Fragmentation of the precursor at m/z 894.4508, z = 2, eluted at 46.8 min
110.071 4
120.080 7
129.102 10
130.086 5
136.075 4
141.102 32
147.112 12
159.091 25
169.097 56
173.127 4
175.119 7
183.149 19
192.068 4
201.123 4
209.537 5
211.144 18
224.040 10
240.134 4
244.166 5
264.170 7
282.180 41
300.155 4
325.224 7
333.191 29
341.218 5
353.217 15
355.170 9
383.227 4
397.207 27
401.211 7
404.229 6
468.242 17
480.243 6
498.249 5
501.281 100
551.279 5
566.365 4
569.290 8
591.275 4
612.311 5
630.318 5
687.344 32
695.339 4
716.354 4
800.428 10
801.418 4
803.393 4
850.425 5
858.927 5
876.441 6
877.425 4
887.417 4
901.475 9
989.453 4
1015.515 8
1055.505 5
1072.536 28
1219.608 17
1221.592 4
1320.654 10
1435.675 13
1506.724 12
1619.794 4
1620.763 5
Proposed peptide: APLADTFGNTLGEPAWK
Assignment confidence: possible
Alternative assignments: APLADTFGNTIGEPAWK (possible)
These differ only by I and L, which have the same mass.
Measured neutral mass: 1786.887 Da
Ions assigned for the first candidate:
501.281	y4
169.097	b2
282.180	b3
141.102	a2
687.344	y6
333.191	y2
1072.536	y10
397.207	internal PLAD
159.091	imm. W
183.149	internal PL-28
211.144	internal PL
1219.608	y11
468.242	b5
353.217	b4
1435.675	y13
1506.724	y14
147.112	y1
1320.654	y12
129.102	y1-18
800.428	y7
901.475	y8
569.290	b6
1015.515	y9
264.170	b3-18
120.080	imm. F
325.224	a4
404.229	y3
612.311	y5-18
551.279	b6-18
630.318	y5
130.086	y1-17
858.927	y16(2+)
1055.505	y10-17
850.425	y16-17(2+)
887.417	b9
1619.794	y15
716.354	b7
300.155	internal LAD

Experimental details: Protease used: trypsin. Data acquired on Q Exactive HF.